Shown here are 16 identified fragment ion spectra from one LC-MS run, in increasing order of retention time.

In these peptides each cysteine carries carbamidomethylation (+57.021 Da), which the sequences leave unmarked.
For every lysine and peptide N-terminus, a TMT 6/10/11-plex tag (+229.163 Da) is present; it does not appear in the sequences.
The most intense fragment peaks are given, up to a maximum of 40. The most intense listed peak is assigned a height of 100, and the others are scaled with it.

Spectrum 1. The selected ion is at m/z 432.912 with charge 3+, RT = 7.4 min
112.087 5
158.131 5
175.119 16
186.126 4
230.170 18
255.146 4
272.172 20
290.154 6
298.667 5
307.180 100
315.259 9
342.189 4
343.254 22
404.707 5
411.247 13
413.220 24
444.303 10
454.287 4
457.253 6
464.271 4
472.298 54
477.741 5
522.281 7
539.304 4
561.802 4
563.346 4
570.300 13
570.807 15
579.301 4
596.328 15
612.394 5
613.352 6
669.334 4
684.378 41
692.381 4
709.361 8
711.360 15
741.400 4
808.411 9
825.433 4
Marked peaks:
y5²⁺	307.180
b2	472.298
b4	684.378
y7²⁺	413.220
b1	343.254
y2	272.172
whole tag	230.170
y1	175.119
y6-NH3	711.360
y5-NH3	596.328
y3-NH3	411.247
a2	444.303
a1	315.259
y7-NH3	808.411
y5	613.352
y8²⁺	477.741
y5-NH3²⁺	298.667
R-NH3 immonium	112.087
y7-NH3²⁺	404.707
y7	825.433
y2-NH3	255.146
internal-GQR	342.189
b2-H2O	454.287
y4-NH3	539.304
b5	741.400
Leading candidate: IEPDGQRPR, high, 99%

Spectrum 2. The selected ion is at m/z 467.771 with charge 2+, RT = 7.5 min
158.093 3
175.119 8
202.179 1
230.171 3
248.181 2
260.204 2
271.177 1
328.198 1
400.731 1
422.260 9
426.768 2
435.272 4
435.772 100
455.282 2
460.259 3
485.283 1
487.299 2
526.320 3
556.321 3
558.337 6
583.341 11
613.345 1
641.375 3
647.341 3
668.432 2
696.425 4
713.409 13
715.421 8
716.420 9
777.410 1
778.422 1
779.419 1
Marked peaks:
precursor-CH4SO²⁺	435.772
b5-CH4SO	583.341
y1	175.119
y6	558.337
b6-CH4SO	696.425
whole tag	230.171
b5	647.341
b4-CH4SO	526.320
y1-NH3	158.093
b3-CH4SO	455.282
y5	487.299
y2-NH3	271.177
y3-NH3	328.198
Leading candidate: M[+15.9949]AAAGLR, fairly high, 90%

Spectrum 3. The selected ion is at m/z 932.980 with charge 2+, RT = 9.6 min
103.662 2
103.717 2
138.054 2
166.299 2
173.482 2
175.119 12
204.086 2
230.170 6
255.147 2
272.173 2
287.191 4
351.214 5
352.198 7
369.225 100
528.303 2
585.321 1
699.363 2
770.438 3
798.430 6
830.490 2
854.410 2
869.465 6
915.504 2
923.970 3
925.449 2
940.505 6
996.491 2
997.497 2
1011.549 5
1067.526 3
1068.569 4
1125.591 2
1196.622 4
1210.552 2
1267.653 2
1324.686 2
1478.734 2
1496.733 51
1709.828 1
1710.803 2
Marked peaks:
y3	369.225
b18	1496.733
y1	175.119
y3-NH3	352.198
b9	869.465
b8	798.430
b10	940.505
whole tag	230.170
b11	1011.549
y3-H2O	351.214
b14	1196.622
b12	1068.569
b1	287.191
y13	1067.526
precursor-H2O²⁺	923.970
a8	770.438
b15	1267.653
b7	699.363
y11	925.449
b13	1125.591
y10	854.410
b18-H2O	1478.734
b4	528.303
y2	272.173
b16	1324.686
y12 isotope	997.497
y2-NH3	255.147
y12	996.491
b5	585.321
Leading candidate: GPSGGGGVAAAGGAAGGDPPR, high, 99%

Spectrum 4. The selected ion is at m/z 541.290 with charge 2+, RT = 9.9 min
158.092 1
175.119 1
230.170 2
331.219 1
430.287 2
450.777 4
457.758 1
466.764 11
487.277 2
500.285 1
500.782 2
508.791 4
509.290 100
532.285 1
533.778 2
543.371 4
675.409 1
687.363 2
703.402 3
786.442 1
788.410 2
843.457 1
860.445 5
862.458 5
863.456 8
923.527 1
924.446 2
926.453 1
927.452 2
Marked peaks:
precursor-CH4SO²⁺	509.290
b3	543.371
b4	703.402
whole tag	230.170
b2	430.287
y6-CH4SO	687.363
y1	175.119
precursor-H2O²⁺	532.285
y1-NH3	158.092
b1	331.219
b6-CH4SO	843.457
b5-CH4SO	786.442
a4	675.409
Leading candidate: TVLCM[+15.9949]GR, fairly high, 90%

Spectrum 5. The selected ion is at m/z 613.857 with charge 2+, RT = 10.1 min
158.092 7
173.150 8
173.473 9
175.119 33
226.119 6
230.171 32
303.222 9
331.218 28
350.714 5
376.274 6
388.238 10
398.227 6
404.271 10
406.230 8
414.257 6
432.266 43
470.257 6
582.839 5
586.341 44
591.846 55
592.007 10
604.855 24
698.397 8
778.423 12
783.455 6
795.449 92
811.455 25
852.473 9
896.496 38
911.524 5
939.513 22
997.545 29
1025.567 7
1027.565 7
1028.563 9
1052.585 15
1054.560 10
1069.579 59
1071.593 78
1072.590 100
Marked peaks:
y7	795.449
b4	586.341
b2	432.266
y8	896.496
y1	175.119
whole tag	230.171
b1	331.218
b6	811.455
precursor-H2O²⁺	604.855
b7	939.513
y7-NH3	778.423
a2	404.271
a1	303.222
y6	698.397
y1-NH3	158.092
y7²⁺	398.227
b2-H2O	414.257
a6	783.455
internal-PQ	226.119
Leading candidate: TTPGPQQLR, high, 99%

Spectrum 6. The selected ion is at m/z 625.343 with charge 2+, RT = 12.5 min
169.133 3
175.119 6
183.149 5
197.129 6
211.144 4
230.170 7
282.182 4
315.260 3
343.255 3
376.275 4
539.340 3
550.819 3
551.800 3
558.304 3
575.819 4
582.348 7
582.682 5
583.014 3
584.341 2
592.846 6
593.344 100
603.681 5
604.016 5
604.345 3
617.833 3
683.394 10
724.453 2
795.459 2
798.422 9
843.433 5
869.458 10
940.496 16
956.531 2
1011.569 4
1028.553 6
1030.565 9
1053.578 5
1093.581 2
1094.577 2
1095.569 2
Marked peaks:
precursor-CH4SO²⁺	593.344
whole tag	230.170
y1	175.119
y8-CH4SO	843.433
b8-CH4SO	1011.569
a1	315.260
b1	343.255
b5-CH4SO	724.453
Leading candidate: LM[+15.9949]QGLSAER, fairly high, 90%

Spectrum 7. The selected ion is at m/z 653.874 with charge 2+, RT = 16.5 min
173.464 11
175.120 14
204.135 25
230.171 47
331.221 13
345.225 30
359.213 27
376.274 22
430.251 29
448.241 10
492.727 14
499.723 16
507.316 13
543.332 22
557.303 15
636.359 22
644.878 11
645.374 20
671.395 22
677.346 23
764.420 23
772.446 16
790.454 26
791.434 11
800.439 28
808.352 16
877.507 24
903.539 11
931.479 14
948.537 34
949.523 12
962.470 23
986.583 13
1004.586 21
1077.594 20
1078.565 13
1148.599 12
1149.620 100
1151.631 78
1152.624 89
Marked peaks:
whole tag	230.171
y6	948.537
b2	430.251
b5	800.439
b1	359.213
y5	877.507
y4	764.420
y3	636.359
b4	671.395
b3	543.332
y1	376.274
precursor-NH3²⁺	645.374
a5	772.446
b6	931.479
y2	507.316
a1	331.221
precursor-H2O²⁺	644.878
Leading candidate: EALQEMK, high, 99%

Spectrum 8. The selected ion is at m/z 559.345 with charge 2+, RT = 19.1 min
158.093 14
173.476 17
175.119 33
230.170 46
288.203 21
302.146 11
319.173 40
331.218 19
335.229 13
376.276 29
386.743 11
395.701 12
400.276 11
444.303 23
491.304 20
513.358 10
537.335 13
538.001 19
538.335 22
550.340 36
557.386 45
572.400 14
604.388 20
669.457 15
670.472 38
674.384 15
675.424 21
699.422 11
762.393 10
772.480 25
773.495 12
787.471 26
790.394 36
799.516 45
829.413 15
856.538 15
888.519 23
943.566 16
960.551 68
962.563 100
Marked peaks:
whole tag	230.170
b5	799.516
b3	557.386
y3	319.173
b4	670.472
precursor-H2O²⁺	550.340
y1	175.119
y7	787.471
b2	444.303
b1	331.218
b7	943.566
y6	674.384
b6	856.538
y1-NH3	158.093
y3-NH3	302.146
Leading candidate: TLLLEGSR, high, 99%

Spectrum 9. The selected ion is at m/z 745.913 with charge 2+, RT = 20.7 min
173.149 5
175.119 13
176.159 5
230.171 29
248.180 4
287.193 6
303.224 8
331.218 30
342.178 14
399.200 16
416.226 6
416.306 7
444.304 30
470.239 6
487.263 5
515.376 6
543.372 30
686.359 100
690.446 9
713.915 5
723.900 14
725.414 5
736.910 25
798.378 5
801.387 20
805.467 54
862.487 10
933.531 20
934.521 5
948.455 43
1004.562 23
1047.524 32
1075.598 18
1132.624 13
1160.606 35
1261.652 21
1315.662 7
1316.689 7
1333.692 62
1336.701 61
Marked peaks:
y8	686.359
b5	805.467
y10	948.455
y12	1160.606
y11	1047.524
b1	331.218
b3	543.372
b2	444.304
whole tag	230.171
precursor-H2O²⁺	736.910
b8	1004.562
b7	933.531
y9	801.387
b9	1075.598
y4-NH3	399.200
y3-NH3	342.178
b10	1132.624
y1	175.119
b6	862.487
b4	690.446
a1	303.224
a2	416.306
y5-NH3	470.239
a3	515.376
y4	416.226
y5	487.263
Leading candidate: TLVFDGAAAGPSR, high, 99%

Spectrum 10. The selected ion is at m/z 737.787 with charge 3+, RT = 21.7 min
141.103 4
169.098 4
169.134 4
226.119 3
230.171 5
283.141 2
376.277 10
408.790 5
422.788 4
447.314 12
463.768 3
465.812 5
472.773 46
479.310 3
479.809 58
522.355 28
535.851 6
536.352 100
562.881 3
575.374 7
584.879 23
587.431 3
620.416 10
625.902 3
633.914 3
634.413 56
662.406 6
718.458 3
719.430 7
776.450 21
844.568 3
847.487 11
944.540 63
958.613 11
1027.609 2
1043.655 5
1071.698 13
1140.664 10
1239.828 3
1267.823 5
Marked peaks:
b6²⁺	536.352
y8	944.540
b5²⁺	479.809
b8²⁺	634.413
y8²⁺	472.773
b7²⁺	584.879
y6	776.450
b6	1071.698
y2	447.314
b5	958.613
y7	847.487
y1	376.277
y10	1140.664
y5	719.430
y3	575.374
y4	662.406
b8	1267.823
whole tag	230.171
b4²⁺	422.788
internal-PA	169.098
internal-PA-CO	141.103
b8-NH3²⁺	625.902
b4	844.568
internal-PAG	226.119
b1	587.431
b10²⁺	718.458
a8	1239.828
y8-H2O²⁺	463.768
internal-PAGG	283.141
Leading candidate: KSGINLPVPAGGSQAK, high, 99%

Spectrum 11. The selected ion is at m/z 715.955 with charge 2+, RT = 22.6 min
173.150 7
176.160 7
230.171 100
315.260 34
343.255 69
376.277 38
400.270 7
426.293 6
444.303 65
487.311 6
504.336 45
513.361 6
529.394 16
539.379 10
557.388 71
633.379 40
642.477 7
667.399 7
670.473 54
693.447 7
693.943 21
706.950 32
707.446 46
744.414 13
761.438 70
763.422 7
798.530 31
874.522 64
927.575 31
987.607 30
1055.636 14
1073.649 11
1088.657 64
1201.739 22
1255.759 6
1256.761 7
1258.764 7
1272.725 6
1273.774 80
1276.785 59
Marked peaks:
whole tag	230.171
b3	557.388
y4	761.438
b1	343.255
b2	444.303
y7	1088.657
y5	874.522
b4	670.473
precursor-NH3²⁺	707.446
y2	504.336
y3	633.379
y1	376.277
a1	315.260
precursor-H2O²⁺	706.950
b6	927.575
b5	798.530
y6	987.607
a3	529.394
b7	1055.636
y4-NH3	744.414
b3-H2O	539.379
a4	642.477
b2-H2O	426.293
y2-NH3	487.311
Leading candidate: LTIIQEQK, high, 99%

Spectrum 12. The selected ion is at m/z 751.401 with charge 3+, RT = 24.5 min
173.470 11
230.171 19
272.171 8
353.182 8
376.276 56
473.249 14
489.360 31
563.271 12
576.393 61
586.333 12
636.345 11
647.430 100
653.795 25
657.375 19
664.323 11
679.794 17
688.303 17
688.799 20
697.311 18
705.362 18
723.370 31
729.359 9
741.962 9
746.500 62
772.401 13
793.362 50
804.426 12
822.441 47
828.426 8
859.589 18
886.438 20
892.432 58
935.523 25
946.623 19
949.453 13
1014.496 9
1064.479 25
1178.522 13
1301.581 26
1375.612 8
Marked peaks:
y4	647.430
y5	746.500
y3	576.393
b6	892.432
y1	376.276
b5	793.362
y2	489.360
b8	1064.479
y7	946.623
whole tag	230.171
y6	859.589
b7	949.453
b9	1178.522
b3	563.271
b4	664.323
b5-CH4SO	729.359
b11-H2O	1375.612
Leading candidate: DAM[+15.9949]TEVGDNQSLVASLK, high, 99%

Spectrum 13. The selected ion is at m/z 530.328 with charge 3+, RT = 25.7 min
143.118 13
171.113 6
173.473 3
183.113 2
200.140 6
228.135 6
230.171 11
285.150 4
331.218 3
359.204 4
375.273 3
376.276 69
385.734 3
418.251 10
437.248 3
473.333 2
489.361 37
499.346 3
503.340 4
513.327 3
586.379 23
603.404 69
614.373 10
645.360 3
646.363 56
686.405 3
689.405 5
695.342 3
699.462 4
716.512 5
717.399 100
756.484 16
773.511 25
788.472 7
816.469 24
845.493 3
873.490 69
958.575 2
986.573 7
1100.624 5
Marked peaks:
b5	717.399
y3	603.404
y1	376.276
b7	873.490
b4	646.363
y2	489.361
y5	773.511
b6	816.469
y3-NH3	586.379
y5-NH3	756.484
internal-AV-CO	143.118
whole tag	230.171
b2	418.251
b8	986.573
a6	788.472
internal-LN-CO	200.140
internal-AV	171.113
internal-LN	228.135
b9	1100.624
a5	689.405
y4-NH3	699.462
a3	503.340
a7	845.493
b1	331.218
b3-H2O	513.327
a8	958.575
Leading candidate: TSIDAVGLNLK, high, 99%

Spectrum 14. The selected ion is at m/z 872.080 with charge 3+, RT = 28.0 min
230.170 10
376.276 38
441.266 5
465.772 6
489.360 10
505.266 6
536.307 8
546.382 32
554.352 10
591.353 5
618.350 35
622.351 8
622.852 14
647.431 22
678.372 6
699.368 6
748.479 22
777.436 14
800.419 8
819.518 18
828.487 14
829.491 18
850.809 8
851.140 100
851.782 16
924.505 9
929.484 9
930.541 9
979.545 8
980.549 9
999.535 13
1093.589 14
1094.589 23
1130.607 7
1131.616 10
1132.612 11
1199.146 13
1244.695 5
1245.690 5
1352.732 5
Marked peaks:
y1	376.276
b5	777.436
whole tag	230.170
b6	924.505
y4	800.419
y2	536.307
y3	699.368
b4	678.372
Leading candidate: YDIGVFSNCEGDVETYCK, fairly high, 90%

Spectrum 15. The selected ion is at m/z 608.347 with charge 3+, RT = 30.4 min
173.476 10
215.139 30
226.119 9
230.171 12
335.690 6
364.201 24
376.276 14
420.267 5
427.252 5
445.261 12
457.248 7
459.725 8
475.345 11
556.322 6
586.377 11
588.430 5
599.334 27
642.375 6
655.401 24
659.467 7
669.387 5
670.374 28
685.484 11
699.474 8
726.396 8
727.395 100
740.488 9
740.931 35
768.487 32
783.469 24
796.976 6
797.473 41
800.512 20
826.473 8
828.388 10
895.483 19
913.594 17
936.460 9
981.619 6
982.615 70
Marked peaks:
y1	376.276
whole tag	230.171
y2	475.345
b6	936.460
y4	659.467
y3	588.430
Leading candidate: ESEITM[+15.9949]VEALVK, fairly high, 90%

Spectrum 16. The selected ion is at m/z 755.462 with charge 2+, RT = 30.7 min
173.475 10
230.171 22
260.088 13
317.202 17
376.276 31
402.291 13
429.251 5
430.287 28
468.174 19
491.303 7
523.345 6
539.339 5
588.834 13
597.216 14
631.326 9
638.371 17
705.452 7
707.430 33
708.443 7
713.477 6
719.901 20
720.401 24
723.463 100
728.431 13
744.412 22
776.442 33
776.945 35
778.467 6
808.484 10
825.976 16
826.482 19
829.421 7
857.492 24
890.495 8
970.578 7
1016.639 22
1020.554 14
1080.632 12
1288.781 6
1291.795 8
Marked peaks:
b5-H2O	723.463
y1	376.276
b2	430.287
whole tag	230.171
y7-CH4SO	1016.639
b1	317.202
a2	402.291
y7	1080.632
y4-CH4SO	705.452
y2	523.345
Leading candidate: SIPTIM[+15.9949]VFK, high, 99%

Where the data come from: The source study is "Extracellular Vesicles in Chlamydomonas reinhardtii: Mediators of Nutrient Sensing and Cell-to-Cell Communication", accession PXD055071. Organism(s): Chlamydomonas reinhardtii. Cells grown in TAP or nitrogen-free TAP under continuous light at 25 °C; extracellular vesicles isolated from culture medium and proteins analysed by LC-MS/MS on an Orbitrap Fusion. Sample conditions: material: extracellular vesicles from culture medium. Protease: trypsin. Data were collected with HCD fragmentation on Orbitrap Fusion.